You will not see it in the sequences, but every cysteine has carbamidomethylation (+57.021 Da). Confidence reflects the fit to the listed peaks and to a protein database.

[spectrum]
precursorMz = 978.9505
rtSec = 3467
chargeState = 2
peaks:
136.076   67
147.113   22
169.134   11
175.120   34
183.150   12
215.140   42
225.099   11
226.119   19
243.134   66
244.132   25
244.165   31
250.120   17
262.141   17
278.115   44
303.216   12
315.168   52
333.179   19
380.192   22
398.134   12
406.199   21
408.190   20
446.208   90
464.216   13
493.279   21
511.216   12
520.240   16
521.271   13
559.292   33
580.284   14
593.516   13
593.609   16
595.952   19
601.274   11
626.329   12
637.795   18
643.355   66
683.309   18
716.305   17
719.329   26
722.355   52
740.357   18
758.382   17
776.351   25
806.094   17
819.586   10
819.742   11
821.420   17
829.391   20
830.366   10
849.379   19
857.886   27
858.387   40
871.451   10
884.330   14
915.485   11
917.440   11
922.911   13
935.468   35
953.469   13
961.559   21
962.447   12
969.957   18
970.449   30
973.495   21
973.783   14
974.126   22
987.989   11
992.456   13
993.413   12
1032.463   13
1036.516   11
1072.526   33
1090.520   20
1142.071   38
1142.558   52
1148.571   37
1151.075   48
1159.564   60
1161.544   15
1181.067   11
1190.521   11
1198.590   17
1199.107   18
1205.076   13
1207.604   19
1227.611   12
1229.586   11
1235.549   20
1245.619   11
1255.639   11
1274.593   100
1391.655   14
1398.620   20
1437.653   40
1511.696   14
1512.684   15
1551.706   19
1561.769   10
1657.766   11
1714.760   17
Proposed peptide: LEYNYN[Ammonia-loss]SHNVYIMADK
Estimated probability: 70%
What each peak is: 147.11 [y(1)] | 262.14 [y(2)] | 333.18 [y(3)] | 464.22 [y(4)] | 740.36 [y(6)] | 953.47 [y(8)] | 1090.52 [y(9)] | 1274.59 [y(11)] | 637.80 [y(11)(2+)] | 1437.65 [y(12)] | 719.33 [y(12)(2+)] | 1551.71 [y(13)] | 776.35 [y(13)(2+)] | 1714.76 [y(14)] | 857.89 [y(14)(2+)] | 243.13 [b(2)] | 406.20 [b(3)] | 520.24 [b(4)] | 683.31 [b(5)] | 244.13 [y(2)-18] | 315.17 [y(3)-18] | 446.21 [y(4)-18] | 559.29 [y(5)-18] | 722.36 [y(6)-18] | 821.42 [y(7)-18] | 935.47 [y(8)-18] | 1072.53 [y(9)-18] | 1159.56 [y(10)-18] | 580.28 [y(10)-18(2+)] | 849.38 [y(14)-17(2+)] | 215.14 [a(2)] | 969.96 [precursor-18(2+)] | 970.45 [precursor-17(2+)] | 225.10 [internal-SH] | 250.12 [internal-YN-28] | 278.12 [internal-YN] | 136.08 [imm Y] | 858.39 [y(14)(2+) iso1]

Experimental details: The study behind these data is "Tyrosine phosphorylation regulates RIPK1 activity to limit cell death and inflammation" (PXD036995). Sampled organism(s): Homo sapiens. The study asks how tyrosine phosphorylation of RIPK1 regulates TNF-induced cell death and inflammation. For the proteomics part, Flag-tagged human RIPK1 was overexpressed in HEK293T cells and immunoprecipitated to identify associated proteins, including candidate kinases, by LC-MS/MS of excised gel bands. Experimental condition: strain: HEK293T; material: cells; genotype: overexpression of Flag-tagged human RIPK1; treatment: anti-Flag pull-down of Flag-RIPK1; extract: anti-Flag immunoprecipitate, in-gel tryptic digest. Digestion: trypsin. Acquisition: HCD on Orbitrap Fusion.